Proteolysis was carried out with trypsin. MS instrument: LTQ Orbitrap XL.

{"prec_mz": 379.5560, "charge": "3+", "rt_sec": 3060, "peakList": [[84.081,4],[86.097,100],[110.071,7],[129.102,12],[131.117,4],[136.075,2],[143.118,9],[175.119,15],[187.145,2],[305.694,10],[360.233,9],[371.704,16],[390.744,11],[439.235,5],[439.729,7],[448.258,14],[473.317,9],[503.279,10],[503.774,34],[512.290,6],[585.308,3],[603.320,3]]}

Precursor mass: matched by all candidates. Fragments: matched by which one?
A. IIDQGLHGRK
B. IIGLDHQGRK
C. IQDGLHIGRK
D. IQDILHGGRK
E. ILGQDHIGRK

Choice C, IQDGLHIGRK.

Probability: 0.99
Marked peaks: 84.081 is imm K-NH3, 86.097 is imm L/I, 110.071 is imm H, 129.102 is y1-H2O, 305.694 is y5^2, 360.233 is y3, 390.744 is y7^2, 448.258 is y8^2, 473.317 is y4, 503.279 is y9-H2O^2, 503.774 is y9-NH3^2, 512.290 is y9^2